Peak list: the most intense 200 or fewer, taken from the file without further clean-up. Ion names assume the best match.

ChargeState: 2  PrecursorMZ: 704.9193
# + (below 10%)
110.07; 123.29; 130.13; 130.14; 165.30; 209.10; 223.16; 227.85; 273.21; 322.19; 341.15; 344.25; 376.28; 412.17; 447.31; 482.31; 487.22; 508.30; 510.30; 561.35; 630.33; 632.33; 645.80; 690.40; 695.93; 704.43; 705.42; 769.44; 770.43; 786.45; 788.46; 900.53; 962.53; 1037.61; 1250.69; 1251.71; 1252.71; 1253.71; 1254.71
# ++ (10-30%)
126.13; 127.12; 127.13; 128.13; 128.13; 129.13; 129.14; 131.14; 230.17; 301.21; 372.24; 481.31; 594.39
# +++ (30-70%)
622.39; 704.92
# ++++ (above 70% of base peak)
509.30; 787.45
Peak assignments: [(376.28, "y1 +K[TMT6plex]"), (447.31, "y2 +A"), (561.35, "y3 +N"), (690.40, "y4 +E"), (787.45, "y5 +P"), (900.53, "y6 +I"), (1037.61, "y7 +H"), (301.21, "b1 +[TMT6plex]-A"), (372.24, "b2 +A"), (509.30, "b3 +H"), (622.39, "b4 +I"), (962.53, "b7 +PEN"), (769.44, "y5-H2O"), (770.43, "y5-NH3"), (273.21, "a1"), (344.25, "a2"), (481.31, "a3"), (594.39, "a4"), (704.92, "parent++"), (209.10, "int AH"), (322.19, "int AHI"), (341.15, "int PEN"), (110.07, "imm H"), (230.17, "whole tag"), (126.13, "reporter ion"), (127.12, "reporter ion"), (127.13, "reporter ion"), (128.13, "reporter ion"), (128.13, "reporter ion"), (129.13, "reporter ion"), (129.14, "reporter ion"), (130.13, "reporter ion"), (130.14, "reporter ion"), (131.14, "reporter ion"), (482.31, "a3 isotope"), (510.30, "b3 isotope"), (705.42, "parent++ isotope"), (788.46, "y5 isotope")]
Top hit: [TMT6plex]-AAHIPENAK[TMT6plex], probability 0.99
Elemental formula: C57[13C]8H107N15[15N]2O17
Monoisotopic mass: 1407.8240 Da
Precursor error: +0.0 ppm
Intensity explained: 91%
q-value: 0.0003
Organism: Homo sapiens
Measured neutral mass: 1407.824 Da

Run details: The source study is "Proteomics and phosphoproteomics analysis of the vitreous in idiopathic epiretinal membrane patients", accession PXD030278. The sample was obtained from Homo sapiens. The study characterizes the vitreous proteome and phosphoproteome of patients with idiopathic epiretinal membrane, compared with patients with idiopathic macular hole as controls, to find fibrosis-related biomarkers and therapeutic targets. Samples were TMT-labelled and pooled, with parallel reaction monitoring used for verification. Experimental condition: material: vitreous humor. Proteolytic enzyme: trypsin. Instrument and fragmentation method: Orbitrap Exploris 480, HCD.